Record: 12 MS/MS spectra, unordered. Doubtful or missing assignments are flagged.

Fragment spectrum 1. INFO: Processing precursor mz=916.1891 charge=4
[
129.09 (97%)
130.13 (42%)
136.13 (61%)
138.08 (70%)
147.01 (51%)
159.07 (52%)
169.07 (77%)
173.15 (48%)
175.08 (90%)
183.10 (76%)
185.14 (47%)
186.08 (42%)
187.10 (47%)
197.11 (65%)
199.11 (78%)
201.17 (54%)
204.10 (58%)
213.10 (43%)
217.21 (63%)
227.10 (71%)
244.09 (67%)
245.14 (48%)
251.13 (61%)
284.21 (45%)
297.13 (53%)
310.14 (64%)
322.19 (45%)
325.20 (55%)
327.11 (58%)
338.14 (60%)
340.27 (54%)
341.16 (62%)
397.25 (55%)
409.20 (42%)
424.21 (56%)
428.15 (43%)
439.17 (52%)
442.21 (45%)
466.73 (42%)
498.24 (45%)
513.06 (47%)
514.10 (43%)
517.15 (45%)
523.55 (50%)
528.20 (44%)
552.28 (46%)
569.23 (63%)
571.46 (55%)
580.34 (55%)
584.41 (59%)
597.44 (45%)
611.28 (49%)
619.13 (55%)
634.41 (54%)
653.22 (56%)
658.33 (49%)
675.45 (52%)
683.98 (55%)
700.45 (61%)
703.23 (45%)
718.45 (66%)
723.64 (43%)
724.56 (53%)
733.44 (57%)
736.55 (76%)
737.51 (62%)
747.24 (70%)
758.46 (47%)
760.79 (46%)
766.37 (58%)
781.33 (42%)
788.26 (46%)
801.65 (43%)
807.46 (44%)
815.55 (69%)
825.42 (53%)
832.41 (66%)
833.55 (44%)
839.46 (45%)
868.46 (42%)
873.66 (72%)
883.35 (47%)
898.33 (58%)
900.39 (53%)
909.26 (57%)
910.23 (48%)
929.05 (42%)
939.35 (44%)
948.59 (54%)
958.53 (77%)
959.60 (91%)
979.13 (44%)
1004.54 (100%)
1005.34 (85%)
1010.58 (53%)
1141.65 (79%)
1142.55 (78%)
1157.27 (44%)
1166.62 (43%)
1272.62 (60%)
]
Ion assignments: none made
Sequence: not identified

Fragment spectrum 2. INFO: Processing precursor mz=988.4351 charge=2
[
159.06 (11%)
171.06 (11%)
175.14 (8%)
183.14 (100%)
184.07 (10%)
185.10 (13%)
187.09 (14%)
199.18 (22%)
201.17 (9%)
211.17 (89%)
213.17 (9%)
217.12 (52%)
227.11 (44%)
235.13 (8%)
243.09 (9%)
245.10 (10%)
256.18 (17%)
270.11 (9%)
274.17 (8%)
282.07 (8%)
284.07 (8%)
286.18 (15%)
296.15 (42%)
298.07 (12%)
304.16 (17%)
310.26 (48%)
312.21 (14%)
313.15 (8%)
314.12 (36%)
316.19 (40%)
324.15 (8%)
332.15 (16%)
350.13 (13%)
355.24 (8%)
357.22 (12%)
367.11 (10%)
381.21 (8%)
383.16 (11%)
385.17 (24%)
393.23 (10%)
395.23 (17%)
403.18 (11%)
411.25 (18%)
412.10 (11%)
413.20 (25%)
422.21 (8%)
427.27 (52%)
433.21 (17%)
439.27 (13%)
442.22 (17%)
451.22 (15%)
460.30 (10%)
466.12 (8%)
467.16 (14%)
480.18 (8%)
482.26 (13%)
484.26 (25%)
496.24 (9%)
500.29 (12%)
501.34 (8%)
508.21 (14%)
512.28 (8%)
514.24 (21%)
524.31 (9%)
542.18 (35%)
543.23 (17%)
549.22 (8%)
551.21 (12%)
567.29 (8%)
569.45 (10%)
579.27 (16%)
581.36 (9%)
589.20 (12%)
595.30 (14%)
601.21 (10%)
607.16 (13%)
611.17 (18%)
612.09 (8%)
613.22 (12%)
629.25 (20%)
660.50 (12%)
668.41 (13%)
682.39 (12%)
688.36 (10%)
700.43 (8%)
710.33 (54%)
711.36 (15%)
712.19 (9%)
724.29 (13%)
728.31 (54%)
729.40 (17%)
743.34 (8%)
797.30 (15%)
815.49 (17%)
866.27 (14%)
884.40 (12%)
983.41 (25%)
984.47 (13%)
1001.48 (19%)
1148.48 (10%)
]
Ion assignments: none made
Sequence: unknown

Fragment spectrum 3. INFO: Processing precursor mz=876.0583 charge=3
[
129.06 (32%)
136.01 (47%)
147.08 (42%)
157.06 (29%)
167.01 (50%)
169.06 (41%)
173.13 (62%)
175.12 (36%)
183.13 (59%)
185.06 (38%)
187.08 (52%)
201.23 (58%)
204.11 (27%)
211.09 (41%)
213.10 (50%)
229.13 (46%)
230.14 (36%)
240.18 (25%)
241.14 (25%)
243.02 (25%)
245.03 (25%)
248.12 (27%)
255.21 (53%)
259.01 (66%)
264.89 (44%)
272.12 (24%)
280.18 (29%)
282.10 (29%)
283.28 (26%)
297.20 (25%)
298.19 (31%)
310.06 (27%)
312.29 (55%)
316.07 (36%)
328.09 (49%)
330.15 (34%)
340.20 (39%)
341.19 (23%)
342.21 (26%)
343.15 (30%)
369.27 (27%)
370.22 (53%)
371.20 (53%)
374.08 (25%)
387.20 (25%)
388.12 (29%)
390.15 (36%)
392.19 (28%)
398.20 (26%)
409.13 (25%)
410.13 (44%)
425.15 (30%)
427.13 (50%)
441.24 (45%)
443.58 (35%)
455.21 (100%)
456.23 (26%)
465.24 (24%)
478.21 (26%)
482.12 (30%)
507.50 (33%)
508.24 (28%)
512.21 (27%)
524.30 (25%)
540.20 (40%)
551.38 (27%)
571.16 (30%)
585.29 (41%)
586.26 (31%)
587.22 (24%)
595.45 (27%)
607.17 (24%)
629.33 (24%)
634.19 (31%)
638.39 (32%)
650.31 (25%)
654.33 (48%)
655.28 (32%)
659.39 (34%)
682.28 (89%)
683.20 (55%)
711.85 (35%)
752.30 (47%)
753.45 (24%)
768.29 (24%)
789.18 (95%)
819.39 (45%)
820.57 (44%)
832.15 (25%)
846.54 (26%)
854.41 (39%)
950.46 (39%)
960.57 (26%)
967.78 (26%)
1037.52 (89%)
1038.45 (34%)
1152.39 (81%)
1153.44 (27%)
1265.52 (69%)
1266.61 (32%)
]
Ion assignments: 175.12 -> y1 +R, 425.15 -> y3 +CF, 482.12 -> y4 +G, 595.45 -> y5 +L, 682.28 -> y6 +S, 819.39 -> y7 +H, 950.46 -> y8 +M, 1037.52 -> y9 +S, 1152.39 -> y10 +D, 1265.52 -> y11 +L, 789.18 -> y14 2+ +PDV, 846.54 -> y15 2+ +D, 960.57 -> y17 2+ +DI, 201.23 -> b2 +SL, 298.19 -> b3 +P, 157.06 -> y1-H2O, 280.18 -> b3-H2O, 967.78 -> b18-H3PO4 2+, 173.13 -> a2, 465.24 -> b4 or y4-NH3, 1038.45 -> y9 isotope, 1153.44 -> y10 isotope, 1266.61 -> y11 isotope
Sequence: SLPS(ph)LEDIDPDVLDSMHSLGCFR [90%]; or S(ph)LPSLEDIDPDVLDSMHSLGCFR [5%]
Modifications: phosphorylation on S4
Formula: C109H173N28O41PS2
Intensity explained: 27%
Bonds covered: 15 of 22

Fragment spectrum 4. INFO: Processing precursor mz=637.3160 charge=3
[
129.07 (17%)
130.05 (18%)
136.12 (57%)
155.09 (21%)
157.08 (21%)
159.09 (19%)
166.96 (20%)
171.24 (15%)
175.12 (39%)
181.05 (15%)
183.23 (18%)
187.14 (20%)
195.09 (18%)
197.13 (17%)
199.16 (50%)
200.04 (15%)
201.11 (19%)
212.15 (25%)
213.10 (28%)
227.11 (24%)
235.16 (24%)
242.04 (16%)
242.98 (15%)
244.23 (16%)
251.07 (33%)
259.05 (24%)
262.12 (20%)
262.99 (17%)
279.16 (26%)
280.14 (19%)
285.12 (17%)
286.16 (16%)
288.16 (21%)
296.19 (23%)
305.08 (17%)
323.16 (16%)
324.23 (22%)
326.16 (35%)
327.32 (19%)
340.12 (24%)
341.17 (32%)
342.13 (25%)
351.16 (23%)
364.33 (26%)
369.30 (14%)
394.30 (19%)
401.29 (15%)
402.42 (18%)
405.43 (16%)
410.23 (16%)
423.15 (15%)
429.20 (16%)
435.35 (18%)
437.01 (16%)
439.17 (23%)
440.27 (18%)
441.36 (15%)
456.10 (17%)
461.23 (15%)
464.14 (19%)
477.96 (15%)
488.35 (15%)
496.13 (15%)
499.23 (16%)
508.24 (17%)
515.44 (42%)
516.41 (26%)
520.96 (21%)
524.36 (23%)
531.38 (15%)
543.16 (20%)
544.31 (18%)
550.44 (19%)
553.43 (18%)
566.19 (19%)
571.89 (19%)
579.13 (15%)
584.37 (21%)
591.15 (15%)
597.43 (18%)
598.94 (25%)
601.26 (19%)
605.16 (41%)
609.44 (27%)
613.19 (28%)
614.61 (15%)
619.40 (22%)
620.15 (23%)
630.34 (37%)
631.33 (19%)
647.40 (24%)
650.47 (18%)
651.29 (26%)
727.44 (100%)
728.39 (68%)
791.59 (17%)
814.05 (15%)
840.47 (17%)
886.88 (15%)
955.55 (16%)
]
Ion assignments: 175.12 -> y1 +R, 288.16 -> y2 +L, 515.44 -> y4 +QV, 630.34 -> y5 +D, 727.44 -> y6 +P, 840.47 -> y7 +L, 955.55 -> y8 +D, 227.11 -> b2 +IL, 157.08 -> y1-H2O, 369.30 -> y3-H2O, 324.23 -> b3-H2O, 429.20 -> b8-H3PO4 2+, 199.16 -> a2, 631.33 -> y5 isotope
Sequence: ILDFSTT(ph)PDLPDQVLR [70%]; or ILDFST(ph)TPDLPDQVLR [15%]; or ILDFS(ph)TTPDLPDQVLR [10%]

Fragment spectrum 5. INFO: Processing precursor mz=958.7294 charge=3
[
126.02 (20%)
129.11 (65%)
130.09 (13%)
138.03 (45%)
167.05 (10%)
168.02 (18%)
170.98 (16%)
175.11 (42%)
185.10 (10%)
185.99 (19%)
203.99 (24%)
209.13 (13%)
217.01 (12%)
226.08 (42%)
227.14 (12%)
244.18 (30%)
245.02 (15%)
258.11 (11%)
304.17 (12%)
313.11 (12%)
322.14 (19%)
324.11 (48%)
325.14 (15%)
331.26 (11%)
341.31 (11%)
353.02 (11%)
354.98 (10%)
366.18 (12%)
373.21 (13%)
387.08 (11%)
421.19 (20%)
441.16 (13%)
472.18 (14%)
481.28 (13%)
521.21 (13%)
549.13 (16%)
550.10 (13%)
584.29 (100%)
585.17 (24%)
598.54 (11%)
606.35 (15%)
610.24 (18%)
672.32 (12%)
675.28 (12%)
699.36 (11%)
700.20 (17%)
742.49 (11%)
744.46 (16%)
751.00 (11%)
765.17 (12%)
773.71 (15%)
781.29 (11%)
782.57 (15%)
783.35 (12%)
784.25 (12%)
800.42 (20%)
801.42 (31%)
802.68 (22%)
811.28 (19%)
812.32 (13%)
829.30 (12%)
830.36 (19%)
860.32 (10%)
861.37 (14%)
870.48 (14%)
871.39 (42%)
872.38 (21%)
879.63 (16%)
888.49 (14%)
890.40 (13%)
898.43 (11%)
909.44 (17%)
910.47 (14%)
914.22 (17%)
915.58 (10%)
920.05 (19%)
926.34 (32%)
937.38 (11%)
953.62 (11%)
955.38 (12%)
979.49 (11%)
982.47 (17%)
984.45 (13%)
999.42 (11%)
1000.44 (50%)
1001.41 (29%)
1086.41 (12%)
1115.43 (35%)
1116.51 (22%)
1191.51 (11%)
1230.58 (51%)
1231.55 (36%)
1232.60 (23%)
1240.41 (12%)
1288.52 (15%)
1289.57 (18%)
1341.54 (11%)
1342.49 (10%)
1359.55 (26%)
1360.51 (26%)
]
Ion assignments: none made
Sequence: no reliable match

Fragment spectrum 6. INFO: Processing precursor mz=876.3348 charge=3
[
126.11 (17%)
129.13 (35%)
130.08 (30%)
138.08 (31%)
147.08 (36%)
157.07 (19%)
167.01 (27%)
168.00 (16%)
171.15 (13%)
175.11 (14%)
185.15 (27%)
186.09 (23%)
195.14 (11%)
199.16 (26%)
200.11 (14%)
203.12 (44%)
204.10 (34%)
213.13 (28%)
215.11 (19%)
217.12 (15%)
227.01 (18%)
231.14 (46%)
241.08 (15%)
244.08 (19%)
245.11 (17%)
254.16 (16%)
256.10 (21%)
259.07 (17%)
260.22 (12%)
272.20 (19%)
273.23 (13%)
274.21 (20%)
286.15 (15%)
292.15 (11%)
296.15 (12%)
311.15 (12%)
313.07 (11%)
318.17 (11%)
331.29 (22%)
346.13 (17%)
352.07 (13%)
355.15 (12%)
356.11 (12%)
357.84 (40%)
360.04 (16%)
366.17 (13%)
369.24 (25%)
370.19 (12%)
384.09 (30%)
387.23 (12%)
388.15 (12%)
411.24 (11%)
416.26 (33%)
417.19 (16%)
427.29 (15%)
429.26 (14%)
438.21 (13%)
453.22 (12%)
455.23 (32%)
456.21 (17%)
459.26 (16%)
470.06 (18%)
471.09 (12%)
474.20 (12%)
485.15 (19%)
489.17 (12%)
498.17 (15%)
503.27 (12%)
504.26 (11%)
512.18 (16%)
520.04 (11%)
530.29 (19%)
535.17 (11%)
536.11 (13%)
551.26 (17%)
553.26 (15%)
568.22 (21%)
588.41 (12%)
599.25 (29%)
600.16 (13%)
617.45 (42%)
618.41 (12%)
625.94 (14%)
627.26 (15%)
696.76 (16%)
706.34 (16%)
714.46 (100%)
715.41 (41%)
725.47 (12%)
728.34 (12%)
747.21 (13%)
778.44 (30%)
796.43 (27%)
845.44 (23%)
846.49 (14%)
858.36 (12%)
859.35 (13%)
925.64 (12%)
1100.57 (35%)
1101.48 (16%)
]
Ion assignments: none made
Sequence: none found

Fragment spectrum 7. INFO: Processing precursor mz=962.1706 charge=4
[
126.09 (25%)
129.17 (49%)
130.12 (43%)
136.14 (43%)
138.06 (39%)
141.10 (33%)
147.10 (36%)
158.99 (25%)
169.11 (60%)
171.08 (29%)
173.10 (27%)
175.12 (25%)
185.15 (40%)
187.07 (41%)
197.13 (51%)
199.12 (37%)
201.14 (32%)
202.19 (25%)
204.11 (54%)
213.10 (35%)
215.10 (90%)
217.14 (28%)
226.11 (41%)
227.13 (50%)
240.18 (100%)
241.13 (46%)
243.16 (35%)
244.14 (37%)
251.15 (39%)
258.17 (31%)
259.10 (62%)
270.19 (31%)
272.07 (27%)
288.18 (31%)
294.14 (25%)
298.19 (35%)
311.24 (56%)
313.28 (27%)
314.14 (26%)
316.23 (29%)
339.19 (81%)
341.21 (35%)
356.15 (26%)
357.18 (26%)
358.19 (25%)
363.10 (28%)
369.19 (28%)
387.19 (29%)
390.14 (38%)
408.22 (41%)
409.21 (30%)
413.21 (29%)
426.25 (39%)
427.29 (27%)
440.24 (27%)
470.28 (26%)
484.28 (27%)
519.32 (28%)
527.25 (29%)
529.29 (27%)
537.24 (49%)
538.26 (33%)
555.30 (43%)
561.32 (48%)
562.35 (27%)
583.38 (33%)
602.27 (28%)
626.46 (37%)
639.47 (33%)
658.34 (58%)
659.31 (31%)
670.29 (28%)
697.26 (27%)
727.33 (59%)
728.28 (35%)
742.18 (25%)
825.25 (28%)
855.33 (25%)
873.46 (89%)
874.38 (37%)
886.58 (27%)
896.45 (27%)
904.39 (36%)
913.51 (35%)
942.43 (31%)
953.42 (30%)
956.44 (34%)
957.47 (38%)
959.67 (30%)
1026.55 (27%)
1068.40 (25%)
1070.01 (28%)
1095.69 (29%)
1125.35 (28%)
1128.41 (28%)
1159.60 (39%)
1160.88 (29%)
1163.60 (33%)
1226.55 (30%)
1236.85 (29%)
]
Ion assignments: none made
Sequence: unidentified

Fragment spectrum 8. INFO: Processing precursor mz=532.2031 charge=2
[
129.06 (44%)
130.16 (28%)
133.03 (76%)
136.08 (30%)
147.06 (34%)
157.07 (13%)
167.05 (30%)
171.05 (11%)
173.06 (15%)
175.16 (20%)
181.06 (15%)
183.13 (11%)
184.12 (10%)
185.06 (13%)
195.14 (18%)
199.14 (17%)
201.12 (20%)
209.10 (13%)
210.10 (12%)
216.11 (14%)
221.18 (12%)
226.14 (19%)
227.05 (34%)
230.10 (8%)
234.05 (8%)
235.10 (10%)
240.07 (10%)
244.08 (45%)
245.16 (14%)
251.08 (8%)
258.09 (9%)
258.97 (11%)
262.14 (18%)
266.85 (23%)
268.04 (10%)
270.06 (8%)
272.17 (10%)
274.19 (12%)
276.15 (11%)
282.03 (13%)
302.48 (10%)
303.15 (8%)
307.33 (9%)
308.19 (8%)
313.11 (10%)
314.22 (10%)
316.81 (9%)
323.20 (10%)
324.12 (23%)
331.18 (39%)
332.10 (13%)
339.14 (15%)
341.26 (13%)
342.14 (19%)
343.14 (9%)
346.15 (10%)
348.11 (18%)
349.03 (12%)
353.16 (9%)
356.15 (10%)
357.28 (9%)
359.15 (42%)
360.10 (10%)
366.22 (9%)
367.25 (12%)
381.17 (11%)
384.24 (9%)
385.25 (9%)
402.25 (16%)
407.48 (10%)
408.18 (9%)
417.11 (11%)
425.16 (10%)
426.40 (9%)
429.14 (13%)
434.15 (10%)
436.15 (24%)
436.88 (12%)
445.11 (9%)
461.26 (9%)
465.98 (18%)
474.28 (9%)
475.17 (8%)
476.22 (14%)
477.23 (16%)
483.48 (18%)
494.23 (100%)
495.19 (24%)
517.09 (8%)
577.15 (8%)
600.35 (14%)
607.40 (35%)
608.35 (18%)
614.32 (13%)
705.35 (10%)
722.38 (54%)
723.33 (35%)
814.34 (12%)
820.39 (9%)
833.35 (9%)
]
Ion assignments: 147.06 -> y1 +K, 262.14 -> y2 +D, 429.14 -> y3 +S(ph), 705.35 -> y5 +LY, 820.39 -> y6 +D, 244.08 -> b2 +DQ, 359.15 -> b3 +D, 129.06 -> y1-H2O, 494.23 -> y4-H3PO4, 607.40 -> y5-H3PO4, 722.38 -> y6-H3PO4, 226.14 -> b2-H2O, 227.05 -> b2-NH3, 342.14 -> b3-NH3, 216.11 -> a2, 331.18 -> a3 or y3-H3PO4, 136.08 -> Y immonium, 360.10 -> b3 isotope, 495.19 -> y4-H3PO4 isotope, 608.35 -> y5-H3PO4 isotope
Sequence: DQDLYS(ph)DK [99%]
Modifications: phosphorylation on S6
Formula: C41H63N10O21P
Intensity explained: 36%
Bonds covered: 5 of 7

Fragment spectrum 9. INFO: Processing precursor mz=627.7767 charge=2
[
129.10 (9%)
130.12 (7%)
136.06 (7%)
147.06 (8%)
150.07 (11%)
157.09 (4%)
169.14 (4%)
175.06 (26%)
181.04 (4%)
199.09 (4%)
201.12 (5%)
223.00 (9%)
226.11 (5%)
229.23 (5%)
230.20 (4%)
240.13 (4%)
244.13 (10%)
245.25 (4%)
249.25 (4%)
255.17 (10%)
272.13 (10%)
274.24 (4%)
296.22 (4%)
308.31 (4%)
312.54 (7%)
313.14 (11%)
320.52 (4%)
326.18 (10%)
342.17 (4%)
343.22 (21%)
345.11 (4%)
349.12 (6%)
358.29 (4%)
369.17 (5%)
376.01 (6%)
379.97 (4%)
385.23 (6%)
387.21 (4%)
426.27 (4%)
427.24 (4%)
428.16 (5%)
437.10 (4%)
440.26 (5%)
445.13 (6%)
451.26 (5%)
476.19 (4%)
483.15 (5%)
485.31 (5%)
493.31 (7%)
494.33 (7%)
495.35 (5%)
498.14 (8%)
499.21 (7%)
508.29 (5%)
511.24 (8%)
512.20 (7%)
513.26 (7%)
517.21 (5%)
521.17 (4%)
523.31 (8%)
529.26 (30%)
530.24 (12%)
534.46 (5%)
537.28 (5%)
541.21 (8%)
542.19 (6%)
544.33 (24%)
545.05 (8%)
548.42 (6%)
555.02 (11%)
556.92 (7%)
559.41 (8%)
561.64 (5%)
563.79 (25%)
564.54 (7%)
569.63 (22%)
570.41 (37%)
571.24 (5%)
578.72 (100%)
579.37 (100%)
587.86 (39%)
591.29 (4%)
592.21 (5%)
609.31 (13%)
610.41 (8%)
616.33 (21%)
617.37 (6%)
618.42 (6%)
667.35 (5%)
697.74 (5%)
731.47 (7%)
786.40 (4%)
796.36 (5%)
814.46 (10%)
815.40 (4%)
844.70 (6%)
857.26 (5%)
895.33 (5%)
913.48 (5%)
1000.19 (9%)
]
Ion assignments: 175.06 -> y1 +R, 343.22 -> y3 +PA, 559.41 -> y5 +SE, 616.33 -> y6 +G, 731.47 -> y7 +D, 244.13 -> b2 +RS, 326.18 -> y3-NH3, 913.48 -> y9-H3PO4, 226.11 -> b2-H2O, 313.14 -> b3-H3PO4, 426.27 -> b4-H3PO4, 814.46 -> b8-H3PO4, 895.33 -> b8-NH3, 129.10 -> a1, 541.21 -> b5-H3PO4 or y5-H2O, 578.72 -> precursor-H3PO4 2+, 617.37 -> y6 isotope, 815.40 -> b8-H3PO4 isotope
Sequence: RSS(ph)IDGSEPAR [60%]; or RSSIDGS(ph)EPAR [25%]; or RS(ph)SIDGSEPAR [10%]

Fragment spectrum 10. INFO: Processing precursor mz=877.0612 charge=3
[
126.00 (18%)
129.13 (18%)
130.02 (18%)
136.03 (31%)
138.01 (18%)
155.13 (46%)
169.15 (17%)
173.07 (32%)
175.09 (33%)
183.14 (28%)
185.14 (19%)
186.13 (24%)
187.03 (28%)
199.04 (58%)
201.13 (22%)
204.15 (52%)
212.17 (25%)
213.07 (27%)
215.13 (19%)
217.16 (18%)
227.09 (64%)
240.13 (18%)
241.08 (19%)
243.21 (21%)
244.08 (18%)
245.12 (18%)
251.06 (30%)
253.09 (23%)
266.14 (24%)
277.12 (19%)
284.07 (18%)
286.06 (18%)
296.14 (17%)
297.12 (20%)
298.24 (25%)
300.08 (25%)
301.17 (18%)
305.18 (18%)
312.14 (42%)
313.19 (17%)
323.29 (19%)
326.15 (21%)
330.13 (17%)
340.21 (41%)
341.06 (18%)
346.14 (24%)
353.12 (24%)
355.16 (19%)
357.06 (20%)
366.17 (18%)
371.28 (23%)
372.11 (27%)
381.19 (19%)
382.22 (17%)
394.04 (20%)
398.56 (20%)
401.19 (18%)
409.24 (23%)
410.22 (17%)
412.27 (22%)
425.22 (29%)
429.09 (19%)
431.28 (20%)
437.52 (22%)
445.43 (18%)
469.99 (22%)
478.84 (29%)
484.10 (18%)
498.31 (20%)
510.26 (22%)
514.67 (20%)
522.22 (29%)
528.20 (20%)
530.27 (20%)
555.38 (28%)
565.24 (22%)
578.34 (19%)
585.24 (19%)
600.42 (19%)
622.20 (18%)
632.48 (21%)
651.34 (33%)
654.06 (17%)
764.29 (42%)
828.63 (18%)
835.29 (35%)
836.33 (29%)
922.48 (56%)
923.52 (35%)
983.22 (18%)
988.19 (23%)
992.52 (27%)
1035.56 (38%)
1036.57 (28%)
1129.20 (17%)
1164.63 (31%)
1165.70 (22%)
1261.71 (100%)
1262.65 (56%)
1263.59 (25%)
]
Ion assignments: 401.19 -> y3 +SS(ph)K, 498.31 -> y4 +P, 651.34 -> y18 3+, 199.04 -> b3 2+ +(ac)-KKP, 129.13 -> y1-H2O, 296.14 -> y2-H2O, 297.12 -> y2-NH3, 1035.56 -> b10-H3PO4, 1164.63 -> b11-H3PO4, 1261.71 -> b12-H3PO4, 764.29 -> b7-H3PO4 or y14-H3PO4 2+, 835.29 -> y16-H3PO4 2+ or b8-H3PO4, 1036.57 -> b10-H3PO4 isotope, 1165.70 -> b11-H3PO4 isotope
Sequence: (ac)-KKPTT(ph)PSAAEEPESAVEEKPSS(ph)K [20%]; or (ac)-KKPT(ph)TPSAAEEPESAVEEKPSS(ph)K [20%]; or (ac)-KKPTTPS(ph)AAEEPESAVEEKPSS(ph)K [5%]; or (ac)-KKPTT(ph)PSAAEEPESAVEEKPS(ph)SK [5%]; or another sequence or form [50%]

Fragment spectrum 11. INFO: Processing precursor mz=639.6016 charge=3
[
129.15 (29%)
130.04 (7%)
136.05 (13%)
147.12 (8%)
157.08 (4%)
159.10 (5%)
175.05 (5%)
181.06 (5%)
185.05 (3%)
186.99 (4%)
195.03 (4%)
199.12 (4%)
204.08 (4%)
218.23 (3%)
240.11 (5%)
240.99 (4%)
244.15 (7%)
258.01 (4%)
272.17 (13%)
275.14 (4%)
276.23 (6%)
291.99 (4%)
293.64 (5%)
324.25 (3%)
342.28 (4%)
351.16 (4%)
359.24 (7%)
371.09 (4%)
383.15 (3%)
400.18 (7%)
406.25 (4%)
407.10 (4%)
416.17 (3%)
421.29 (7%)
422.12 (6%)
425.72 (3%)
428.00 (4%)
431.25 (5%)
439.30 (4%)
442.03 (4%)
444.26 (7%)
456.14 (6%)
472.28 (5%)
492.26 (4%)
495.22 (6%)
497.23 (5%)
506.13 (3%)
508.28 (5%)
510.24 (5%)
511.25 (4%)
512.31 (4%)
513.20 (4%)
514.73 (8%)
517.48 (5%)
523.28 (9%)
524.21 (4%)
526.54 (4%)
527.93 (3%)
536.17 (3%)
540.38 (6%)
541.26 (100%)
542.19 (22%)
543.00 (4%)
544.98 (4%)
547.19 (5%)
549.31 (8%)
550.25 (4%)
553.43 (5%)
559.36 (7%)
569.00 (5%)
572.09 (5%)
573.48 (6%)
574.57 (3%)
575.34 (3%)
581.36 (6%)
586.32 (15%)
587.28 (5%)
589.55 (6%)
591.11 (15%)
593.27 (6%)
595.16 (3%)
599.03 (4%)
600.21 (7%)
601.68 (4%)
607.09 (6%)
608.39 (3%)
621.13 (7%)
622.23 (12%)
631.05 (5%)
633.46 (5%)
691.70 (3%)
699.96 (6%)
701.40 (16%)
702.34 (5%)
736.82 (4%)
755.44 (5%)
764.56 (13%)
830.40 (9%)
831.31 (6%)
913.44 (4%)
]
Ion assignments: 175.05 -> y1 +R, 272.17 -> y2 +P, 400.18 -> y3 +K, 586.32 -> y5 +GE, 701.40 -> y6 +D, 830.40 -> y7 +E, 514.73 -> y9 2+ +PT, 421.29 -> b3 +YKE, 764.56 -> y14-H3PO4 2+, 495.22 -> b9-H3PO4 2+, 136.05 -> Y immonium, 587.28 -> y5 isotope, 702.34 -> y6 isotope
Sequence: YKEDADS(ph)PTEDGEKPR [80%]; or YKEDADSPT(ph)EDGEKPR [20%]

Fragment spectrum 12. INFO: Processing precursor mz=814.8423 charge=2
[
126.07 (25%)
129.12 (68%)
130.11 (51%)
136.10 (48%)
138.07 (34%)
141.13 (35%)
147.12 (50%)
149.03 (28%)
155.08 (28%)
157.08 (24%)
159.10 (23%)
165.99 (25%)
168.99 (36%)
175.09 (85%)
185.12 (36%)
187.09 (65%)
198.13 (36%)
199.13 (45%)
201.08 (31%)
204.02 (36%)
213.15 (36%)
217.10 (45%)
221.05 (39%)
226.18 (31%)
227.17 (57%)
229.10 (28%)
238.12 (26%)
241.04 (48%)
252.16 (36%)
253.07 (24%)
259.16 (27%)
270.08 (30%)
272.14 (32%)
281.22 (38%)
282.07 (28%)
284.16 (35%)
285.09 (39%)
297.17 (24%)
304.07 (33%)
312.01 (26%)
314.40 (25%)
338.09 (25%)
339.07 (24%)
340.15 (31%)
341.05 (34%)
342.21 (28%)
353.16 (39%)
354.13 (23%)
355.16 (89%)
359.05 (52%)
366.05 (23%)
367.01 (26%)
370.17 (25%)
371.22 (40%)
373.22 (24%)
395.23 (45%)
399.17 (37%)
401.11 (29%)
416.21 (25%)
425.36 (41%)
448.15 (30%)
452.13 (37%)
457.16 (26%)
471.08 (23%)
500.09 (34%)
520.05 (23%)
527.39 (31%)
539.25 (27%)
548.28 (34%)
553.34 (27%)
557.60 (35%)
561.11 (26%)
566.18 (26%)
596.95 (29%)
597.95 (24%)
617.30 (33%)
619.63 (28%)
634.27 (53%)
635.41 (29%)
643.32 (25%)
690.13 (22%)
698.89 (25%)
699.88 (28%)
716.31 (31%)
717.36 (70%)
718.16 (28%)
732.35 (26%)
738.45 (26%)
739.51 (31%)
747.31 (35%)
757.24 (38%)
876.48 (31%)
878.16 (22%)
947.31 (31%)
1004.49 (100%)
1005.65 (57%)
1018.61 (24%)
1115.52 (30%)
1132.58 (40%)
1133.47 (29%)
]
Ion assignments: 175.09 -> y1 +R, 304.07 -> y2 +E, 634.27 -> y5 +SNE, 747.31 -> y6 +L, 876.48 -> y7 +E, 947.31 -> y8 +A, 1004.49 -> y9 +G, 1132.58 -> y10 +Q, 187.09 -> b2 +SV, 157.08 -> y1-H2O, 416.21 -> y3-NH3, 270.08 -> b3-H3PO4, 399.17 -> b4-H3PO4, 159.10 -> a2, 340.15 -> a3, 635.41 -> y5 isotope, 1005.65 -> y9 isotope, 1133.47 -> y10 isotope
Sequence: SVT(ph)EQGAELSNEER [80%]; or S(ph)VTEQGAELSNEER [20%]

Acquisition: The sample comes from Mus musculus. Measured on Orbitrap Fusion Lumos. Fragment masses are of low resolution, good to about 0.5 m/z.